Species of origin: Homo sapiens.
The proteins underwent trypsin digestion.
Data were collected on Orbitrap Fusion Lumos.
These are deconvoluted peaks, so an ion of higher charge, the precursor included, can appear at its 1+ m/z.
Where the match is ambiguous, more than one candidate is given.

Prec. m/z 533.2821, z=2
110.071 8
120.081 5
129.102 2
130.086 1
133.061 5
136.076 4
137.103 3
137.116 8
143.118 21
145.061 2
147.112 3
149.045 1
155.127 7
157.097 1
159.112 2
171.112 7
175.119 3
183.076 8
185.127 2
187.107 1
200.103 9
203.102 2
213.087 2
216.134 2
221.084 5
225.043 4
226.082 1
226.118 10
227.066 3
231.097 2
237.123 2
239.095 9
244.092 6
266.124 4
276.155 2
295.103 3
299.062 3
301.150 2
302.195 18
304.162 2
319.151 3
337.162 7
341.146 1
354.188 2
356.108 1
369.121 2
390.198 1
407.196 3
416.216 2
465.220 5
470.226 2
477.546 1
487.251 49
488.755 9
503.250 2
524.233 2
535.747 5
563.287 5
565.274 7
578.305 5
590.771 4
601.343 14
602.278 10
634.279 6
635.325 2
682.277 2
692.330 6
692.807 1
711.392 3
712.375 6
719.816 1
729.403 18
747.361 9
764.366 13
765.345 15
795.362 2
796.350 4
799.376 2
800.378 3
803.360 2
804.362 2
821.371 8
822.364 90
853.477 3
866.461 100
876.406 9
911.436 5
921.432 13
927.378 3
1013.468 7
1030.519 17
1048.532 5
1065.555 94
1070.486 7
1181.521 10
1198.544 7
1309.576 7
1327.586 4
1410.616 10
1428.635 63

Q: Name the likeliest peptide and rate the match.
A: AQHQLGEFK[+8.0142]
Confidence in the match: secure, 99%

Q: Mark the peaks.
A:
H immonium: 110.071
F immonium: 120.081
y(1)-H2O: 137.116
y(1): 155.127
b(2)-NH3: 183.076
b(2): 200.103
y(2): 302.195
b(3)-H2O: 319.151
b(3): 337.162
b(4): 465.220
y(8)-H2O 2+: 488.755
b(5): 578.305
y(5): 601.343
b(6): 635.325
y(6)-H2O: 711.392
y(6)-NH3: 712.375
y(6): 729.403
b(7): 764.366
y(7): 866.461
b(8): 911.436
parent: 1065.555

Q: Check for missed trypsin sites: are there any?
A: It has none.